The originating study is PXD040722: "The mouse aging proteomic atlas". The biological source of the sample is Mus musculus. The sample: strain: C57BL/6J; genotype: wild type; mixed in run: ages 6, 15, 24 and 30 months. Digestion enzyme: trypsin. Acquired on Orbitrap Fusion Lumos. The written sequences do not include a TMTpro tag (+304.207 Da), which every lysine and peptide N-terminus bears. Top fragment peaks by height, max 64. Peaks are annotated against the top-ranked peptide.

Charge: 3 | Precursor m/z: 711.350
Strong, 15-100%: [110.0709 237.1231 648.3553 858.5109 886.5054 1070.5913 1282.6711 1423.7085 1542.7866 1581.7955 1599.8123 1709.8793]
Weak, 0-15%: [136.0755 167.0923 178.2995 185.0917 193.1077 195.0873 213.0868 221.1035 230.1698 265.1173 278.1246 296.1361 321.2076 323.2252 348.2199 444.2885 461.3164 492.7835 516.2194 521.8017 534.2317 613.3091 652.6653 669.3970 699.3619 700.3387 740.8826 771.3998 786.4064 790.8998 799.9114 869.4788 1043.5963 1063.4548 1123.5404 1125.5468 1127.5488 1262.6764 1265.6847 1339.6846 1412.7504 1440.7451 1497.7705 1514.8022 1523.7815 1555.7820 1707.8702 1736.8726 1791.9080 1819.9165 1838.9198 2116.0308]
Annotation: 534.2317 y4 | 461.3164 b1 | 886.5054 b6 | 1070.5913 b8 | 1282.6711 b10 | 1339.6846 b11 | 1440.7451 b12 | 771.3998 b13++ | 799.9114 b14++ | 516.2194 y4-H2O | 669.3970 b4-NH3 | 869.4788 b6-NH3 | 1423.7085 b12-NH3 | 1523.7815 b13-H2O | 1581.7955 b14-NH3 | 790.8998 b14-H2O++ | 858.5109 a6 | 1412.7504 a12 | 167.0923 int GH-CO | 185.0917 int PS | 195.0873 int GH | 213.0868 int PD | 237.1231 int TY-CO | 265.1173 int TY | 278.1246 int TGH-H2O | 296.1361 int TGH | 110.0709 immonium H | 136.0755 immonium Y
Plausible peptides:
  RPGAAEPSPDGTTGHTYN, good, 90%
Mods: only the fixed ones; Molecular formula: C84[13C]7H139N25[15N]2O32; Calculated mass: 2131.0255 Da; Bond coverage: 8 of 17; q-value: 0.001; Neutral mass: 2131.028 Da; Residues whose order the peaks leave open: P2-E6, P7-S8, P9-D10, H15-N18